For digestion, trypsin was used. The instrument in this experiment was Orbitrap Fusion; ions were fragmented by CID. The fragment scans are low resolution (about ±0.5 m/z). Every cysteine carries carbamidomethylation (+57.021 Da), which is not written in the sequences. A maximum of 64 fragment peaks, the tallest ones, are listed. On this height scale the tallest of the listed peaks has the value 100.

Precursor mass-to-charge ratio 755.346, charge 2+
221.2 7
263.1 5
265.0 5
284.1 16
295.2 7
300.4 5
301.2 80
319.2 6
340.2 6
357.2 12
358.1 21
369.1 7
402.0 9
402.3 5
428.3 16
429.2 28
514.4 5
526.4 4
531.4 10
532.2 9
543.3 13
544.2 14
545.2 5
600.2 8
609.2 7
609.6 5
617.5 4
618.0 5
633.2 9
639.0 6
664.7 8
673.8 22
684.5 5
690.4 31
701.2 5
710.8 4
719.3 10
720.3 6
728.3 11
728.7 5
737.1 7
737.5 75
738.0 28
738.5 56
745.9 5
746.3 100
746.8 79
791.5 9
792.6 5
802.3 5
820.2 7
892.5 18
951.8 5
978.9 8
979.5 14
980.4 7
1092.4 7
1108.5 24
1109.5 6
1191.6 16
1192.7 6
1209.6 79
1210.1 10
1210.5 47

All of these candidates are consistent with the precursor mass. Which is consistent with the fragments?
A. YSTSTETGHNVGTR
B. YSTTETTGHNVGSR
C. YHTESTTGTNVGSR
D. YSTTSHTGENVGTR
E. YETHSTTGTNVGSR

Answer: C

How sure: secure
Peak annotations:
284.1,b2-NH3
301.2,b2
319.2,y3
514.4,y5-H2O
531.4,b4
600.2,b5-H2O
633.2,y6
673.8,y13++
690.4,y7
701.2,b6-H2O
719.3,b6
746.3,parent-H2O++
791.5,y8
792.6,y8 M+1
802.3,b7-H2O
820.2,b7
892.5,y9
979.5,y10
980.4,y10 M+1
1092.4,b10
1108.5,y11
1109.5,y11 M+1
1191.6,b11
1209.6,y12